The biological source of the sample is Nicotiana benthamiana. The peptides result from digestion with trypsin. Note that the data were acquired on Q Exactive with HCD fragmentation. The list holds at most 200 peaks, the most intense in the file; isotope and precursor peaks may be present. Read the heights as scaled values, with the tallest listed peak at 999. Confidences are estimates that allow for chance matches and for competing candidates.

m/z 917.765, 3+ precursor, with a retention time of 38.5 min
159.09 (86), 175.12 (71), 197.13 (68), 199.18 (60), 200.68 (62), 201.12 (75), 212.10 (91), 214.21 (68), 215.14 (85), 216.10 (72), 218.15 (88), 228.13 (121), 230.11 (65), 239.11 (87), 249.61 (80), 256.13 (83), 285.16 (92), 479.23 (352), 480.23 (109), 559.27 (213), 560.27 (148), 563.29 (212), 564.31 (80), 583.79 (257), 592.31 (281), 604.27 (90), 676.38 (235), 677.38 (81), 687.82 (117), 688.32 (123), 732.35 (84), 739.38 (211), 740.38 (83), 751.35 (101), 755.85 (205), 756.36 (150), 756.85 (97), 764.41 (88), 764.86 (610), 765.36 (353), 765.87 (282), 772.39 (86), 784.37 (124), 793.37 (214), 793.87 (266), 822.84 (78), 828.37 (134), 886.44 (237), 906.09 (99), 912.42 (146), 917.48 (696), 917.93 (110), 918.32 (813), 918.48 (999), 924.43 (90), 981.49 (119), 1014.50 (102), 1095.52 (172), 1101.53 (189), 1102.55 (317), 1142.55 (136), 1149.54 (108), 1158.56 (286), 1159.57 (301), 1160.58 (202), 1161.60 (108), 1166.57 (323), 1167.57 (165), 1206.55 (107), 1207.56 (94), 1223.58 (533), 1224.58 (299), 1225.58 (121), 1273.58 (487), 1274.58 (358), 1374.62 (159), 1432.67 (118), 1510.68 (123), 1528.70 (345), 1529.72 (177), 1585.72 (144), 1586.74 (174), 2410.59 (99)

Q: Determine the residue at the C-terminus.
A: K, lysine.

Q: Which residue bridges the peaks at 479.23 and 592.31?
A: Gap 113.08: leucine or isoleucine (L/I), residue mass 113.08.

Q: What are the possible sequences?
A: HTGPGILSM[Oxidation]ANAGPGTN[Deamidated]GSQFFIC[Carbamidomethyl]TAK
Reliability: very high, 99%
Close rivals: none

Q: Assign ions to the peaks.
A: y2-NH3 at 201.12; internal GPG at 212.10; internal SQ at 216.10; y2 at 218.15; b2 at 239.11; internal TGP at 256.13; y4 at 479.23; y4 isotope at 480.23; b6 at 563.29; b12^2 at 583.79; y5 at 592.31; b7 at 676.38; b7 isotope at 677.38; y12^2 at 687.82; y12^2 isotope at 688.32; y6 at 739.38; y6 isotope at 740.38; y14-H2O^2 at 755.85; y14^2 at 764.86; y14^2 isotope at 765.36; y14^2 2nd isotope at 765.87; y15-H2O^2 at 784.37; y15^2 at 793.37; y15^2 isotope at 793.87; y7 at 886.44; y18-H2O^2 at 912.42; b10-CH4SO at 917.48; b20-H2O^2 at 924.43; b10 at 981.49; y8 at 1014.50; b11 at 1095.52; y9 at 1101.53; y22-H2O^2 at 1142.55; b12-NH3 at 1149.54; y10 at 1158.56; y10 isotope at 1159.57; y10 2nd isotope at 1160.58; b12 at 1166.57; b12 isotope at 1167.57; b13-NH3 at 1206.55; b13-NH3 isotope at 1207.56; b13 at 1223.58; b13 isotope at 1224.58; b13 2nd isotope at 1225.58; y11 at 1273.58; y11 isotope at 1274.58; y12 at 1374.62; y14-H2O at 1510.68; y14 at 1528.70; y14 isotope at 1529.72; y15 at 1585.72